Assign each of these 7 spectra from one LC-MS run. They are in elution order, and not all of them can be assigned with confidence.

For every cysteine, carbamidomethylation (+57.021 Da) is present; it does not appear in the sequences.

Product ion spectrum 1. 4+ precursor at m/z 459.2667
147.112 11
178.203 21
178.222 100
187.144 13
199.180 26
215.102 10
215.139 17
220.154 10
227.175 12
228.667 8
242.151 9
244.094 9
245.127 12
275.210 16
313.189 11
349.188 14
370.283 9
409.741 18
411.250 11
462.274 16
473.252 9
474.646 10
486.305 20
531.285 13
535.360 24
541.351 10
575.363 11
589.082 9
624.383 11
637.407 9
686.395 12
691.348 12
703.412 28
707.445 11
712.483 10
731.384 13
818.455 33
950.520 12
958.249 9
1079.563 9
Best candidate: K(+114.04)GKLTLEDQATFIKK (favoured, 70%); or KGK(+114.04)LTLEDQATFIKK (outside chance, 30%)
The peaks do not settle the modification site.
Precursor neutral mass: 1833.038 Da
Matched peaks, assuming the first: {"147.112": "y1 +K", "275.210": "y2 +K", "535.360": "y4 +FI", "707.445": "y6 +AT", "950.520": "y8 +DQ", "1079.563": "y9 +E", "541.351": "b4", "370.283": "y3-H2O", "409.741": "y7-NH3(2+)", "531.285": "y9-H2O(2+)", "624.383": "b5-H2O", "313.189": "b5-NH3(2+)"}

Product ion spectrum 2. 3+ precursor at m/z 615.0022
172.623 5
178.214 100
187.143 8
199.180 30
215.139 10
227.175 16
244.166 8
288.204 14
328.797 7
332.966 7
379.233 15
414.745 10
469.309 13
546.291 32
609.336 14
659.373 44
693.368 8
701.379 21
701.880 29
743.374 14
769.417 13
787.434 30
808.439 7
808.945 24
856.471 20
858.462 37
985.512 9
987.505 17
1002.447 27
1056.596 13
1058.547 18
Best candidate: K(+114.04)AETKLAEAQIEELR (uncertain, 60%); or KAETK(+114.04)LAEAQIEELR (uncertain, 40%)
The peaks do not settle the modification site.
Precursor neutral mass: 1841.985 Da
Matched peaks, assuming the first: {"288.204": "y2 +LR", "546.291": "y4 +EE", "659.373": "y5 +I", "787.434": "y6 +Q", "858.462": "y7 +A", "987.505": "y8 +E", "1058.547": "y9 +A", "985.512": "b8", "769.417": "y6-H2O", "609.336": "precursor-NH3(3+)"}

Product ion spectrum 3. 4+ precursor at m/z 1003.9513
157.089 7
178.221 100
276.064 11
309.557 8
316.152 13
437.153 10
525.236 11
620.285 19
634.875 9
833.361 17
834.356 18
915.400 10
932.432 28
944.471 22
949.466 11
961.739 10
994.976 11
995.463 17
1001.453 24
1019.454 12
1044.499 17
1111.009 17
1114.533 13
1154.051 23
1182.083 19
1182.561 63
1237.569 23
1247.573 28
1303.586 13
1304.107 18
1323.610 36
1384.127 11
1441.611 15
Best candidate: EAFHSNFVSLDCDQGSMVTQHGK(+114.04)PMFTQVCVEGR (probable, 90%)
Modified residues: a diglycine remnant of ubiquitin on K23; Chemical formula: C169H258N50O56S4; Explained intensity: 40%; Precursor neutral mass: 4011.776 Da
Matched peaks: {"620.285": "y5", "1323.610": "y11", "994.976": "y16(2+)", "1044.499": "y17(2+) +V", "1303.586": "y22(2+)", "833.361": "b7", "932.432": "b8 +V", "1019.454": "b9 +S", "1247.573": "b11 +LD", "1237.569": "y21-NH3(2+)", "915.400": "b8-NH3", "1001.453": "b9-H2O", "1114.533": "b10-H2O", "316.152": "SLD internal"}

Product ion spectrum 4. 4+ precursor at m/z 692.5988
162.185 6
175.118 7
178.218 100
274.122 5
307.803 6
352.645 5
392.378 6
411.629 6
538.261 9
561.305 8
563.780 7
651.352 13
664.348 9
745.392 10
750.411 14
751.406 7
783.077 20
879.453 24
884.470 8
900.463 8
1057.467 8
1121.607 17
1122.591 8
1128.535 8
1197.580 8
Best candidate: GSYNPVTHIYTAQDVK(+114.04)EVIEYAR (probable, 90%)
Modified residues: a diglycine remnant of ubiquitin on K16; Chemical formula: C123H187N33O40; Explained intensity: 28%; Precursor neutral mass: 2766.366 Da
Matched peaks: {"175.118": "y1 +R", "538.261": "y4 +EYA", "651.352": "y5 +I", "750.411": "y6 +V", "879.453": "y7 +E", "1121.607": "y8 +K(+114.04)", "561.305": "y8(2+)"}

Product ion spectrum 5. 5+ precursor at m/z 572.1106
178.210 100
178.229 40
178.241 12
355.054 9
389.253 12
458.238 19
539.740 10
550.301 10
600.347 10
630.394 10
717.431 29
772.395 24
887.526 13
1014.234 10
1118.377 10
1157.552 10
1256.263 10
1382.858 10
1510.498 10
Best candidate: SRVDLSNVLDLHAFDSLSGISLQK(+114.04)K (probable, 85%)
Modified residues: a diglycine remnant of ubiquitin on K24; Chemical formula: C124H206N36O41; Explained intensity: 33%; Precursor neutral mass: 2855.517 Da
Matched peaks: {"389.253": "y2 +K(+114.04)K", "630.394": "y4 +LQ", "717.431": "y5 +S", "887.526": "y7 +GI", "458.238": "b4", "772.395": "b7 +LSN", "550.301": "b10(2+) +VLD"}

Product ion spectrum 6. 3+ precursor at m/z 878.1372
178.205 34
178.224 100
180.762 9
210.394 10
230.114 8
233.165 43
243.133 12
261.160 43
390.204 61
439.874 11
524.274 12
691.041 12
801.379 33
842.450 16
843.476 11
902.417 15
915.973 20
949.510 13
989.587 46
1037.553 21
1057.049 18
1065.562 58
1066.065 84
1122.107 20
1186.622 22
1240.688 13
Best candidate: FLEIGK(+114.04)FDLSQNHPLGMAIFLK (probable, 90%)
Modified residues: a diglycine remnant of ubiquitin on K6; Chemical formula: C123H190N30O32S; Explained intensity: 61%; Precursor neutral mass: 2631.390 Da
Matched peaks: {"989.587": "y9", "1240.688": "y11 +NH", "842.450": "y15(2+)", "915.973": "y16(2+) +F", "1065.562": "y18(2+) +GK(+114.04)", "1122.107": "y19(2+) +I", "1186.622": "y20(2+) +E", "261.160": "b2 +FL", "390.204": "b3 +E", "949.510": "b7", "233.165": "a2", "243.133": "LE internal", "1066.065": "y18(2+) iso1"}

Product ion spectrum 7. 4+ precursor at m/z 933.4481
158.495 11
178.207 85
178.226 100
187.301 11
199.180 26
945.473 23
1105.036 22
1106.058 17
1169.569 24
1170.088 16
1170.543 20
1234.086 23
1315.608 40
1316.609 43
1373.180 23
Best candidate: LLTETEDWLYEEGEDQAK(+114.04)QAYVDKLEELMK (outside chance, 30%); or LLTETEDWLYEEGEDQAKQAYVDK(+114.04)LEELMK (outside chance, 20%); or LLTETEDWLYEEGEDQAKQAYVDKLEELMK(+114.04) (outside chance, 10%)
The peaks do not settle the modification site.
Precursor neutral mass: 3729.763 Da
Matched peaks, assuming the first: {"1105.036": "y18(2+)", "1169.569": "y19(2+) +E", "1234.086": "y20(2+) +E", "1315.608": "y21(2+) +Y", "199.180": "a2"}

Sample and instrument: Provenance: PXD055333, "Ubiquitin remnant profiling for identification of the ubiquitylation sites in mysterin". Origin (species): Homo sapiens. The study maps ubiquitylation sites in the ubiquitin ligase mysterin by ubiquitin remnant (K-ε-GG) profiling. HEK293T cells transiently expressed FLAG-tagged wild-type mysterin or its RING finger, RZ finger, ATPase, or combined mutants, or an empty mock control, each in duplicate. Sample details: strain: HEK293T; material: cells; genotype: mysterin wild type overexpression; extract: K-ε-GG ubiquitin remnant peptide enrichment. Peptides were generated by digestion with trypsin. Recorded with HCD fragmentation (instrument: Orbitrap Fusion Lumos).